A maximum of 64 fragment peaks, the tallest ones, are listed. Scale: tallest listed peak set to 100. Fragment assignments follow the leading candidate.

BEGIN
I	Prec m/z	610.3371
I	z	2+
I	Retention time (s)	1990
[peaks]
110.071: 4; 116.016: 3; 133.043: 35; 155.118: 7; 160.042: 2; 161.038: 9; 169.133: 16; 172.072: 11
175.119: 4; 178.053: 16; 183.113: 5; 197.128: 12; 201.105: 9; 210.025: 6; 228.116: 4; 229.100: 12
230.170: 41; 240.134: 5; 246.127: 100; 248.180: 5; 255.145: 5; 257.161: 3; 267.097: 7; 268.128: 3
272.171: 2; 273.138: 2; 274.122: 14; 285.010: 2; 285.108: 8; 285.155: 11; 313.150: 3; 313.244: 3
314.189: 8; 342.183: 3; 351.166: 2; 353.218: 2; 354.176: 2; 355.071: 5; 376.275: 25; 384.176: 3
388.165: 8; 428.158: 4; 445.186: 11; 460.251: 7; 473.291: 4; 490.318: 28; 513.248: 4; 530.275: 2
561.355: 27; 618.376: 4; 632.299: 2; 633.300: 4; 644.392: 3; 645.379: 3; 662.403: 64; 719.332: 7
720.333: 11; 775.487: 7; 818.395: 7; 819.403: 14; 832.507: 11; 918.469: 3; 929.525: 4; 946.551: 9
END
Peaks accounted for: y1+ (376.275); y2+ (490.318); y3+ (561.355); y4+ (662.403); y5+ (775.487); y6+ (832.507); y7+ (946.551); b2+ (274.122); b3+ (388.165); b4+ (445.186); y2-NH3+ (473.291); y4-H2O+ (644.392); y4-NH3+ (645.379); y7-NH3+ (929.525); b4-NH3+ (428.158); a1+ (133.043); a2+ (246.127); internal NG (172.072); internal ING (285.155); intact tag (230.170)
Candidate sequences:
1) C(+57.02)INGITANK(+229.16): high, 99%
Modifications: carbamidomethylation on C1 and a TMT 6/10/11-plex tag on K9; Molecular formula: C48[13C]4H91N14[15N]O16S; Theoretical neutral mass: 1218.6593 Da; Precursor mass error: +0.2 ppm; Explained intensity: 63%; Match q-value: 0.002

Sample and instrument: Protease for the digest: trypsin.